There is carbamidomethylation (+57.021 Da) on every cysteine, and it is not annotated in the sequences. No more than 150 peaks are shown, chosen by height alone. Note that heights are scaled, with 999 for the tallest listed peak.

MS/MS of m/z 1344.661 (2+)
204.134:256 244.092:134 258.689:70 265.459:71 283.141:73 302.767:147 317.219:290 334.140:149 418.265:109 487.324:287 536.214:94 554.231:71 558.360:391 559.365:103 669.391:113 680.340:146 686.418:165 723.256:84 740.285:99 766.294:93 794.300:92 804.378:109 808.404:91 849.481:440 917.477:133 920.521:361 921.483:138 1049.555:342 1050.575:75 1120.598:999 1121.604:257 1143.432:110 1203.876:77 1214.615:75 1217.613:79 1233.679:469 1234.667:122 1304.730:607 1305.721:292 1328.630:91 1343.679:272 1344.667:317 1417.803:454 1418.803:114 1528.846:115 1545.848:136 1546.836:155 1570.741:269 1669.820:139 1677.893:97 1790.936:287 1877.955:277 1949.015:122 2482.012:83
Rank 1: GEFYNEASNMQLAIAEAYQAGLIGK (secure)
Modified residues: none; Intensity explained: 68%; Bond coverage: 17 of 24; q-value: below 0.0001; Protein's organism: Drosophila melanogaster; Order not shown by the fragments: G1-F3, Y4-E6, N9-M10, G21-L22, G24-K25
Annotated peaks:
| m/z | ion |
|---|---|
| 204.134 | y(2)+ |
| 244.092 | internal NE |
| 317.219 | y(3)+ |
| 334.140 | b(3)+ |
| 487.324 | y(5)+ |
| 558.360 | y(6)+ |
| 559.365 | y(6)+ iso1 |
| 669.391 | y(7)-NH3+ |
| 686.418 | y(7)+ |
| 723.256 | b(6)-NH3+ |
| 740.285 | b(6)+ |
| 794.300 | b(7)-NH3+ |
| 849.481 | y(8)+ |
| 920.521 | y(9)+ |
| 1049.555 | y(10)+ |
| 1120.598 | y(11)+ |
| 1121.604 | y(11)+ iso1 |
| 1143.432 | b(10)+ |
| 1233.679 | y(12)+ |
| 1304.730 | y(13)+ |
| 1417.803 | y(14)+ |
| 1418.803 | y(14)+ iso1 |
| 1528.846 | y(15)-NH3+ |
| 1545.848 | y(15)+ |
| 1790.936 | y(17)+ |
| 1877.955 | y(18)+ |
| 1949.015 | y(19)+ |

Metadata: Species sampled: Drosophila melanogaster. Sample details: material: flight muscle. Protease: trypsin. Instrument used: Q Exactive HF. Fragmentation used: HCD.